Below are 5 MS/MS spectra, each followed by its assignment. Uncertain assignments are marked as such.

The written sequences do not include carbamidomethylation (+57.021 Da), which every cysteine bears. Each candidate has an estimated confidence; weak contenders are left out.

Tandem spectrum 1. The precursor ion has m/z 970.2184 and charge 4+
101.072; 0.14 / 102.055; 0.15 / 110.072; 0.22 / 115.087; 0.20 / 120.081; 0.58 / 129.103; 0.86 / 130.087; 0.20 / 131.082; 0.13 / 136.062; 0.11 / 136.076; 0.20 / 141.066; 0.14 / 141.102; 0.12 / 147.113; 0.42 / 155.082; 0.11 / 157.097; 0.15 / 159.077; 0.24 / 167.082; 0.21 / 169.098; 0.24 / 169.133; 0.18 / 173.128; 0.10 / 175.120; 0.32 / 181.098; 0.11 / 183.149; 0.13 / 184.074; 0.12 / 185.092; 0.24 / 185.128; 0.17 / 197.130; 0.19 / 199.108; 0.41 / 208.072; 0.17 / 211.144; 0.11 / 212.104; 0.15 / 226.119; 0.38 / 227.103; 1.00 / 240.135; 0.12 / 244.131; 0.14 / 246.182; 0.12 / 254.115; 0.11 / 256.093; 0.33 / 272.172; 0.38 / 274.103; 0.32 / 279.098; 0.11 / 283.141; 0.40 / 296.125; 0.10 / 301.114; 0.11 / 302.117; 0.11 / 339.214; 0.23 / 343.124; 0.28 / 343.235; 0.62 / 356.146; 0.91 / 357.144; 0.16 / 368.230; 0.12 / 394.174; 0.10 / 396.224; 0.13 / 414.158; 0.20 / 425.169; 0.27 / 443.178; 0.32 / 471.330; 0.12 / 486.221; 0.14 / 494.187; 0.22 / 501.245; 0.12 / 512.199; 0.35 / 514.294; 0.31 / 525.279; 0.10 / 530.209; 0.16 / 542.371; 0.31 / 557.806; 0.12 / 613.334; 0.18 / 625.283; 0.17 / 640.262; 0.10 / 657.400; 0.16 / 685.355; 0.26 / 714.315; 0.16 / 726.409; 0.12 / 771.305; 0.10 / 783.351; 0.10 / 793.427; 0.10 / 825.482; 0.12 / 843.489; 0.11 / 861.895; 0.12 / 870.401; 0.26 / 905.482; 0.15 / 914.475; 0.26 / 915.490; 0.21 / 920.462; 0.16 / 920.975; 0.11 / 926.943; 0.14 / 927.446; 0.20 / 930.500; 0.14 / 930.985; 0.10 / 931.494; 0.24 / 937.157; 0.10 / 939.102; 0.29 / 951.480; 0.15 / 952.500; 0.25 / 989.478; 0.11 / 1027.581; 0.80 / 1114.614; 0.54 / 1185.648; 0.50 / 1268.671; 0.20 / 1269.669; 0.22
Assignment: ASDAS[Phospho]PEMEQVKGNELAIVPEESSIASPSSVDAKPVK picked at isotope +1
Confidence in the match: 98%
Modifications: phosphorylation on S5
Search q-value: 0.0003
Protein: Peptidase S59 domain-containing protein (NCU04784, Q7S6Q1)
Protein's organism: Neurospora crassa
Peak identities:
imm Q 101.072
imm E 102.055
y1-H2O 129.103
y1-NH3 130.087
a2 131.082
b2-H2O 141.066
y1 147.113
b2 159.077
y2 246.182
b3-H2O 256.093
b3 274.103
internal GNE 301.114
y3 343.235
internal PEE 356.146
internal PEES 443.178
y4 471.330
internal PSSVD 486.221
y10 2+ 514.294
internal PEESS 530.209
y5 542.371
y11 2+ 557.806
b7-H3PO4 640.262
y6 657.400
internal PEMEQV 714.315
b8-H3PO4 771.305
y8-H2O 825.482
y8 843.489
b17-H3PO4 2+ 870.401
y18 2+ 914.475
b18-H3PO4 2+ 926.943
b18-H3PO4 2+ iso1 927.446
y10 1027.581
y11 1114.614
y12 1185.648

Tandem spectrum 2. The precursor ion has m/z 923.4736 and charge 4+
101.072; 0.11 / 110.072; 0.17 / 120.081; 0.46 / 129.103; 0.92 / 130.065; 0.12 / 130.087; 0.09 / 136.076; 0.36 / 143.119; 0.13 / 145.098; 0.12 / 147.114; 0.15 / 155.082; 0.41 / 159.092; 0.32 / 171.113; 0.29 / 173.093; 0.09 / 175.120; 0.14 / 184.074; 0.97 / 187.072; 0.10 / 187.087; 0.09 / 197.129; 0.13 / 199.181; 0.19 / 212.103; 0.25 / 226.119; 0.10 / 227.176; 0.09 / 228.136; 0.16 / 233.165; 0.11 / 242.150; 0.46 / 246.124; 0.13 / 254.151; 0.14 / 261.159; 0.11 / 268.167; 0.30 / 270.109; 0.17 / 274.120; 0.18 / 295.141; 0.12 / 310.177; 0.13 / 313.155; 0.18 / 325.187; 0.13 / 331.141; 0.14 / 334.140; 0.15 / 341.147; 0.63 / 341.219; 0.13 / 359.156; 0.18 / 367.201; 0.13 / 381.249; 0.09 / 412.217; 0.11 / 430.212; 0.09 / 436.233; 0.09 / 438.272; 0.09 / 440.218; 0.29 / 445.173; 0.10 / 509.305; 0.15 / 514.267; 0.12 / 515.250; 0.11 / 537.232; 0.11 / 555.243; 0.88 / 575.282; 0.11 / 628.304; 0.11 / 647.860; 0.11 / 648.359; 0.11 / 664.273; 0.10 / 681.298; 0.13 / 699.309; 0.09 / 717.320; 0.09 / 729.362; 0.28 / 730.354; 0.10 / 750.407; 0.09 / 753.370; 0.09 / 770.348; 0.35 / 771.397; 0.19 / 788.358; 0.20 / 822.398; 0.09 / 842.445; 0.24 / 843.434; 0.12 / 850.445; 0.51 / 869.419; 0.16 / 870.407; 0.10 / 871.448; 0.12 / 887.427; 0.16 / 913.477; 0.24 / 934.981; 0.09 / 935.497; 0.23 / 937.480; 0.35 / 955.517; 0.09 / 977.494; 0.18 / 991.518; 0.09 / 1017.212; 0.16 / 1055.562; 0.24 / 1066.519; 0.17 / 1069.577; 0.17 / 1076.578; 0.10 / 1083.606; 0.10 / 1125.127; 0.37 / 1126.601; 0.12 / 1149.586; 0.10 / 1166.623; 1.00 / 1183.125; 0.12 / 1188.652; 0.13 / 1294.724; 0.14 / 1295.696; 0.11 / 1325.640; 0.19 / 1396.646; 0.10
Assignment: SWGVDTAAVPGGEVDPGLLQFDALKPGVAITNFGYK picked at isotope +1
Confidence in the match: 60%
Not ruled out: SWGVDTAAVPGGEVDPGLLQ[Deamidated]FDALKPGVAITNFGYK (25%)
The 1 Da shift has two readings: isotope or deamidation.
Protein: Large ribosomal subunit protein mL44 (mrpl3, Q7SA88)
Protein's organism: Neurospora crassa
Peak identities for the leading candidate:
imm Q 101.072
imm F 120.081
y1-H2O 129.103
y1-NH3 130.087
imm Y 136.076
y1 147.114
imm W 159.092
internal PGG 212.103
internal GVA 228.136
internal AAV 242.150
a2 246.124
internal VPG 254.151
internal AVP 268.167
internal DPG 270.109
b2 274.120
y2 310.177
internal AVPG 325.187
b3 331.141
internal FDA 334.140
internal PGGE 341.147
internal GVAI 341.219
internal DTAA 359.156
y3 367.201
internal PGLL 381.249
b4 430.212
internal PGVAI 438.272
internal PGGEV 440.218
y4 514.267
internal PGGEVD 555.243
y5 628.304
y12 2+ 647.860
y12 2+ iso1 648.359
b7-H2O 699.309
b7 717.320
y6 729.362
y21 3+ 750.407
b8-H2O 770.348
b8 788.358
y7 842.445
b9-H2O 869.419
b9 887.427
y8 913.477
y17 2+ 934.981
y10 1069.577
y20 2+ 1076.578
y21 2+ 1125.127
y11-NH3 1149.586
y11 1166.623
y12 1294.724

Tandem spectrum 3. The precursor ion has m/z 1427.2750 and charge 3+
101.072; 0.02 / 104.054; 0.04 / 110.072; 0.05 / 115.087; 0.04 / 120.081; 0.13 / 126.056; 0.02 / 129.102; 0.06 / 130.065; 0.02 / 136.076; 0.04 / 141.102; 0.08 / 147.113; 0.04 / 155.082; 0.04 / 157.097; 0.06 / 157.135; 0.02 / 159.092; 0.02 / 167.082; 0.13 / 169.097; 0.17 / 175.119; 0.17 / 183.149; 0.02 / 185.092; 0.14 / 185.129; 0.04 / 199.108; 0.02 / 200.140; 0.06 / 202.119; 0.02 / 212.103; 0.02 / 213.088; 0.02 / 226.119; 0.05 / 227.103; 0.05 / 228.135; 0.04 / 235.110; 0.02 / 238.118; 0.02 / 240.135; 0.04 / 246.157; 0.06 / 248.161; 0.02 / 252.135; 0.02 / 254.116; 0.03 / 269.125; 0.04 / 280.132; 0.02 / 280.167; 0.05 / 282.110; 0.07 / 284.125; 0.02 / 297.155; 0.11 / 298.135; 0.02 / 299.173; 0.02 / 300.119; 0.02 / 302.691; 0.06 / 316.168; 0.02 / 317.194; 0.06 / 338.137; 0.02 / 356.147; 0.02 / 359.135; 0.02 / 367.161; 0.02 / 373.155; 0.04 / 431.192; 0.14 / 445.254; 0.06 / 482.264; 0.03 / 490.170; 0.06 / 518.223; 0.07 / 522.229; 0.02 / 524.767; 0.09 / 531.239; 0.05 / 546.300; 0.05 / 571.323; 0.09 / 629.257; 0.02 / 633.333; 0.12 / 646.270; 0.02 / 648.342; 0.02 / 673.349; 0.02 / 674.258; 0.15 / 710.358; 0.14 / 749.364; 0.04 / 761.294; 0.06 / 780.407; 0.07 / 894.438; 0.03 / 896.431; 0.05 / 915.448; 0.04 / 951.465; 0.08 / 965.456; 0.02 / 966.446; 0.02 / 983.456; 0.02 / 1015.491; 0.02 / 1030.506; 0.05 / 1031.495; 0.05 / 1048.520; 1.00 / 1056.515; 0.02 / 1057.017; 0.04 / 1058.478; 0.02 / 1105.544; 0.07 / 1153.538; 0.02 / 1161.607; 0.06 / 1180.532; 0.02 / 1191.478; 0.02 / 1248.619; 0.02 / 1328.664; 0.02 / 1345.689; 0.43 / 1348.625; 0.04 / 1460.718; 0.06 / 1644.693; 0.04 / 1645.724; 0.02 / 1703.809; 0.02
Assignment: NLS[Phospho]ISHDFSSQGMEEPAFDSPSMGWDPSLPGNFSTQAAR picked at isotope +2
Confidence in the match: 45%
Not ruled out: NLSIS[Phospho]HDFSSQGMEEPAFDSPSMGWDPSLPGNFSTQAAR picked at isotope +2 (30%); NLSISHDFSSQGMEEPAFDS[Phospho]PSMGWDPSLPGNFSTQAAR picked at isotope +2 (10%); NLSISHDFS[Phospho]SQGMEEPAFDSPSMGWDPSLPGNFSTQAAR picked at isotope +2 (5%)
The peaks do not settle the modification site.
Protein: Nitrogen catabolic enzyme regulatory protein (nit-2, P19212)
Protein's organism: Neurospora crassa
Peak identities for the leading candidate:
imm Q 101.072
imm M 104.054
imm H 110.072
imm F 120.081
internal PA-CO 141.102
internal PG 155.082
internal SP-CO 157.097
imm W 159.092
internal SP-H2O 167.082
internal PA 169.097
y1 175.119
internal SP 185.092
internal EP-CO 199.108
a2 200.140
internal DP 213.088
internal EP 227.103
b2 228.135
internal FS 235.110
y2 246.157
internal PGN 269.125
internal DSP-H2O 282.110
b3-H3PO4 297.155
internal DSP 300.119
internal PAF 316.168
y3 317.194
internal EEP-H2O 338.137
internal EEP 356.147
internal GWD 359.135
internal PSMG 373.155
internal PAFD 431.192
y4 445.254
internal PAFDS 518.223
y10 2+ 524.767
y5 546.300
y6 633.333
y13 2+ 673.349
internal PSMGWD 674.258
b7-H3PO4 749.364
y7 780.407
y8 894.438
b8-H3PO4 896.431
y9 951.465
b9-H3PO4 983.456
y10-H2O 1030.506
y10-NH3 1031.495
y10 1048.520
y11 1161.607
y13-NH3 1328.664
y13 1345.689
y14 1460.718
b15-H3PO4 1644.693
y16 1703.809

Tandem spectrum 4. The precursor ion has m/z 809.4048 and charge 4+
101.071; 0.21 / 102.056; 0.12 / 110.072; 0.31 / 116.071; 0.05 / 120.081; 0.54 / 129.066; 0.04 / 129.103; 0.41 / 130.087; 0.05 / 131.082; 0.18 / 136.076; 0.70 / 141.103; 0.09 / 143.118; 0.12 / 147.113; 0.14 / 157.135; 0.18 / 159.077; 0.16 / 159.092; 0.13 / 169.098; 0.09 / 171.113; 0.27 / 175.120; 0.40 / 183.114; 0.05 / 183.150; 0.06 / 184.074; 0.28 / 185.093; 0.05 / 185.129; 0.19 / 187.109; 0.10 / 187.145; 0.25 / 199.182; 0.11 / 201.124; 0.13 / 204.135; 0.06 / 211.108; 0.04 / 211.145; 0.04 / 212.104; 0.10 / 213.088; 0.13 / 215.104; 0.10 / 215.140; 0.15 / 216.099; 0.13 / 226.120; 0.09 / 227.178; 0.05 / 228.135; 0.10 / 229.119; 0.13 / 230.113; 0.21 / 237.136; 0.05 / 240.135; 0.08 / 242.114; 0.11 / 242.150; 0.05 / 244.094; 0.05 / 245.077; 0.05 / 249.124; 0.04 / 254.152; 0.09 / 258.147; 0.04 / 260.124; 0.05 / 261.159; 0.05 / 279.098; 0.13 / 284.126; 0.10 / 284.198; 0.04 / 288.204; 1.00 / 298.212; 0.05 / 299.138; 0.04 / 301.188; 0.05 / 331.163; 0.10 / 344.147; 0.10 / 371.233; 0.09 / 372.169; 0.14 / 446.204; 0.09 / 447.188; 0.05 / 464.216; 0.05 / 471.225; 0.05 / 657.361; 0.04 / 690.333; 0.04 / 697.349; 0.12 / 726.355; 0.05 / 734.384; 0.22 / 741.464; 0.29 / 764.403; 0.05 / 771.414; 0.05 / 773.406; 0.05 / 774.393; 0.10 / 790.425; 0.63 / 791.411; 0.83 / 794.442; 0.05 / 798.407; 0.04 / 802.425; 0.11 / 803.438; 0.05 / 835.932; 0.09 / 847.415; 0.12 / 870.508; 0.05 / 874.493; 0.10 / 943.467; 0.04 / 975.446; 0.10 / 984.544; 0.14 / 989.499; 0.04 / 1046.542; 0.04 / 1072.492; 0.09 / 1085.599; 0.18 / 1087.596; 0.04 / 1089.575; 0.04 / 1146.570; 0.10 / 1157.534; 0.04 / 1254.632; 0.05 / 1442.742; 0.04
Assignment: SATQTPADKDGIYDVEVEDLTNEPLKDIR picked at isotope +2
Confidence in the match: 90%
Modifications: none
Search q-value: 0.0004
Protein: Putative tRNA (cytidine(32)/guanosine(34)-2'-O)-methyltransferase (NCU04040, Q7RZH5)
Protein's organism: Neurospora crassa
Peak identities:
imm Q 101.071
imm E 102.056
a2 131.082
imm Y 136.076
b2 159.077
y1 175.120
b3-H2O 242.114
b3 260.124
internal PAD 284.126
y2 288.204
internal TQT 331.163
internal DVE 344.147
y6 2+ 371.233
b5-H2O 471.225
y11 2+ 657.361
y6 741.464
y13 2+ 771.414
y14 2+ 835.932
y7 870.508
y8 984.544
b11 1072.492
y9 1085.599
y12 1442.742

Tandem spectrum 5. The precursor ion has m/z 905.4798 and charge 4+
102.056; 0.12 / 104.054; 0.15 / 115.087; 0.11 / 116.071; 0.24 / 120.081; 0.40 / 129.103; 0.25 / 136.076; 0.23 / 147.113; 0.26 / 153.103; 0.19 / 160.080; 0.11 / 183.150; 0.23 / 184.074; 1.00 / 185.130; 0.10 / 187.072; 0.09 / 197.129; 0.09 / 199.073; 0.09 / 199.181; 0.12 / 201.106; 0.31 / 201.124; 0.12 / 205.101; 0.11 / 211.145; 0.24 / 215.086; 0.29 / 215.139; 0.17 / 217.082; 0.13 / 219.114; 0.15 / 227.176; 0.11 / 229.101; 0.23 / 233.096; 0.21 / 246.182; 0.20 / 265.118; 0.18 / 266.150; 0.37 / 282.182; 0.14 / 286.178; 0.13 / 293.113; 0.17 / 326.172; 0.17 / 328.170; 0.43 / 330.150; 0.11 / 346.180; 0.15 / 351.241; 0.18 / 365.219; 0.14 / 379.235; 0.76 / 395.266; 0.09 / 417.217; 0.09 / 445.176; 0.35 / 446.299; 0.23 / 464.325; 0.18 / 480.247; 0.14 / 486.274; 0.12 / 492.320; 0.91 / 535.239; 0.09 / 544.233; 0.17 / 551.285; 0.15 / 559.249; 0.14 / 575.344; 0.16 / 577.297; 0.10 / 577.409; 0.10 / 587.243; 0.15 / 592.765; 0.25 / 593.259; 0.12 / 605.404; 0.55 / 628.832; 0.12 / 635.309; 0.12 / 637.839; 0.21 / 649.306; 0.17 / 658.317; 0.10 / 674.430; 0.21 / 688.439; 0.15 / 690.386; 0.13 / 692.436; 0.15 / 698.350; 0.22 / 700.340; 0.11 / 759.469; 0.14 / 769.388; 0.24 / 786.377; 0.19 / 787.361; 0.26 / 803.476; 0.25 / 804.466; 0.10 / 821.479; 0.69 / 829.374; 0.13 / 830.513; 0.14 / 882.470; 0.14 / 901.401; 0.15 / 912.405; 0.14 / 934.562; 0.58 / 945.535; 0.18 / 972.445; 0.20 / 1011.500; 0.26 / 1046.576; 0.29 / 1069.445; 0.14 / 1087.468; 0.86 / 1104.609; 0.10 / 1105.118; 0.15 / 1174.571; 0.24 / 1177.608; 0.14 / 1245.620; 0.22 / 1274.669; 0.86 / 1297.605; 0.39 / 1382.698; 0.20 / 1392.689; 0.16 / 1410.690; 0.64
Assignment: ADDTRVEGQDPLIPPALLISEIPMTDAALETVVK picked at isotope +1
Confidence in the match: 99%
Modifications: none
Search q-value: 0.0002
Protein: Phospho-2-dehydro-3-deoxyheptonate aldolase (aro-6, Q7S715)
Protein's organism: Neurospora crassa
Peak identities:
imm E 102.056
imm M 104.054
y1-H2O 129.103
y1 147.113
b2 187.072
y4-NH3 2+ 215.139
y2 246.182
internal PPA 266.150
internal PAL 282.182
internal DPL 326.172
internal PMT 330.150
internal IPPA 379.235
internal PALL 395.266
internal PMTD 445.176
y4 446.299
internal PPALL 492.320
b10 2+ 544.233
b5 559.249
y5 575.344
b11 2+ 592.765
internal PPALLI 605.404
y12-H2O 2+ 628.832
y12 2+ 637.839
b12 2+ 649.306
b6 658.317
y7 759.469
b7 787.361
y9 945.535
b9 972.445
y10 1046.576
b10 1087.468
y21 2+ 1104.609
y21 2+ iso1 1105.118
y11 1177.608
y12 1274.669
b12 1297.605
a13 1382.698
b13-H2O 1392.689
b13 1410.690

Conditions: Sample organism: Neurospora crassa. Protein digestion was performed with trypsin. Acquisition instrument: Q Exactive.